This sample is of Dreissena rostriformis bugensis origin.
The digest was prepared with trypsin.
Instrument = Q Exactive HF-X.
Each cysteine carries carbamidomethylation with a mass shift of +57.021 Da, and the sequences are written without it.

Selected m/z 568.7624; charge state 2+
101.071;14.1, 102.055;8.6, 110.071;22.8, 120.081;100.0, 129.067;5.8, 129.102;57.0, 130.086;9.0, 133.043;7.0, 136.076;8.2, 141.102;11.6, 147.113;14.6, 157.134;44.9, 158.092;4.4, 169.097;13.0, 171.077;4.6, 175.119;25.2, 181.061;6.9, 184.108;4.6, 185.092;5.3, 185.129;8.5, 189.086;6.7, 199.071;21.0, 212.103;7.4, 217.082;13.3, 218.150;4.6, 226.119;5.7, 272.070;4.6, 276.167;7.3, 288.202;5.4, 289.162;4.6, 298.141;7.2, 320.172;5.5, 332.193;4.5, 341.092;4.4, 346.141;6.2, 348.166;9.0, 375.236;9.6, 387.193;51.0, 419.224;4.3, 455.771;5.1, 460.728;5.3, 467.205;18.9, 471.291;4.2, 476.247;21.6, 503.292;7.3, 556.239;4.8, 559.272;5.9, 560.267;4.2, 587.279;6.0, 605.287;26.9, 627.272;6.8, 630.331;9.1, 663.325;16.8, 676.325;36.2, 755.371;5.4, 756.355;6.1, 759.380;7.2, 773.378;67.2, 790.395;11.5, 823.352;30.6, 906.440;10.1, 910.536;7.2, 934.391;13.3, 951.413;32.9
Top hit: ESFPAEGSNAK - 99%
PTMs: none; Elemental formula: C48H73N13O19; Intensity explained: 55%; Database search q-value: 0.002; From protein: Cytosolic fatty-acid binding proteins domain-containing protein (DPMN_011086, A0A9D4S5P8); Stretches of unproven order: E1-S2
Peak annotations: {"147.113": "y1", "218.150": "y2", "332.193": "y3", "419.224": "y4", "476.247": "y5", "605.287": "y6", "676.325": "y7", "773.378": "y8", "387.193": "y8(2+)", "460.728": "y9(2+)", "217.082": "b2", "129.102": "y1-18", "130.086": "y1-17", "587.279": "y6-18", "755.371": "y8-18", "756.355": "y8-17", "199.071": "b2-18", "346.141": "b3-18", "102.055": "a1", "189.086": "a2", "141.102": "int(PA-28)", "169.097": "int(PA)", "298.141": "int(PAE)", "556.239": "int(PAEGSN)", "120.081": "Imm-F"}